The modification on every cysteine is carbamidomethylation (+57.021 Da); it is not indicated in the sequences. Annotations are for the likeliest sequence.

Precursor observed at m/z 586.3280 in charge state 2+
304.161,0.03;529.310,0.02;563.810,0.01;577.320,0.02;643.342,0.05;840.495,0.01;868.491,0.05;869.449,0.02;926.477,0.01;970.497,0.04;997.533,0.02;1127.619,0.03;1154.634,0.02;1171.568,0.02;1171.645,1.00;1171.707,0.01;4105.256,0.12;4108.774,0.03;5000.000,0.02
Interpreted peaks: y2 +ER = 304.161 | y5 +PIE = 643.342 | b5 = 529.310 | b8 +PIE = 868.491 | b9 +E = 997.533 | y7-NH3 = 869.449 | y8-NH3 = 970.497 | a8 = 840.495 | precursor-H2O++ = 577.320 | precursor = 1171.645
Assignment: AITSRPIEER
Certainty: good, 90%
PTMs: none
Elemental formula: C49H86N16O17
Backbone bonds with an ion: 3 of 9
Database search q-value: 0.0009
Measured neutral mass: 1170.641 Da
Residues whose order the peaks leave open: A1-R5, P6-E8

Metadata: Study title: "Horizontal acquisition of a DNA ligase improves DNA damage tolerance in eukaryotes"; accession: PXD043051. In terms of species, the sample is from Adineta vaga. Experimental condition: material: whole animal soluble protein extract. The proteins were cleaved with trypsin. Mass spectrometer used: timsTOF Pro.